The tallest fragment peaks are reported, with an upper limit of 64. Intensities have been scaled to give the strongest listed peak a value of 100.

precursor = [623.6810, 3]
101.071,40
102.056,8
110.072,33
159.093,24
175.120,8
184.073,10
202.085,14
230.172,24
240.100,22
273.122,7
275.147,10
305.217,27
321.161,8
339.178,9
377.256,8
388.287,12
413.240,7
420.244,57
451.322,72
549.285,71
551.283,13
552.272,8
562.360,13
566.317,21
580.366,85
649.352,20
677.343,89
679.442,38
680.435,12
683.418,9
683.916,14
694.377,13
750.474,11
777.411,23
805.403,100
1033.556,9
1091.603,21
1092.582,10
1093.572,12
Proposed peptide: [TMTpro]-DEQQINSAVEK[TMTpro] - 99%
Mods: a TMTpro tag on the N-terminus and a TMTpro tag on K11 | Chemical formula: C67[13C]14H135N17[15N]4O28 | Mass error: +4.0 ppm | Explained intensity: 69% | Backbone bonds with an ion: 8 of 10
Explained peaks: 101.07 is immonium Q | 102.06 is immonium E | 184.07 is internal-NS-H2O | 202.09 is internal-NS | 273.12 is internal-NSA | 305.22 is tag ion | 420.24 is b1 | 451.32 is y1 | 549.29 is b2 | 562.36 is y2-H2O | 580.37 is y2 | 649.35 is a3 | 677.34 is b3 | 679.44 is y3 | 750.47 is y4 | 777.41 is a4 | 805.40 is b4

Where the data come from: Organism of origin: Mus musculus. The sample: material: medial prefrontal cortex. Digestion protease: trypsin. Mass spectrometer: Orbitrap Fusion Lumos.